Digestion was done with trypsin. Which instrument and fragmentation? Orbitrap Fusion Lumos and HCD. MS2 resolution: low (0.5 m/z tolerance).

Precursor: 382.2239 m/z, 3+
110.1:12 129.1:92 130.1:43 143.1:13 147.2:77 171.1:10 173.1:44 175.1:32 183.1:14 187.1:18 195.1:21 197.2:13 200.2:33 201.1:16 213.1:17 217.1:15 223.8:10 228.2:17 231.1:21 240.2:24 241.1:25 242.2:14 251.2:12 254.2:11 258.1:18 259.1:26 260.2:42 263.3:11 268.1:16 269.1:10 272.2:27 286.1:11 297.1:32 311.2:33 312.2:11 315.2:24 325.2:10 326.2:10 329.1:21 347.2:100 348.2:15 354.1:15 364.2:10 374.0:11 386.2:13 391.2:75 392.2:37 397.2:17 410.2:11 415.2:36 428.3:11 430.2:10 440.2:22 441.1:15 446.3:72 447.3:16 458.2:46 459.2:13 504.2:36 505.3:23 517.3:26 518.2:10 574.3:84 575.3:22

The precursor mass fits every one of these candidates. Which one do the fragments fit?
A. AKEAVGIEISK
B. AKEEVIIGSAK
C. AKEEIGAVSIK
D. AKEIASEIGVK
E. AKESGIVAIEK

Answer C: AKEEIGAVSIK.

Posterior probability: 99%
Peak annotations: 147.2: y1, 260.2: y2, 347.2: y3, 446.3: y4, 517.3: y5, 259.1: y5²⁺, 574.3: y6, 200.2: b2, 329.1: b3, 458.2: b4, 286.1: b5²⁺, 129.1: y1-H2O, 428.3: y4-H2O, 183.1: b2-NH3, 311.2: b3-H2O, 440.2: b4-H2O, 447.3: y4 iso1, 459.2: b4 iso1, 518.2: y5 iso1, 575.3: y6 iso1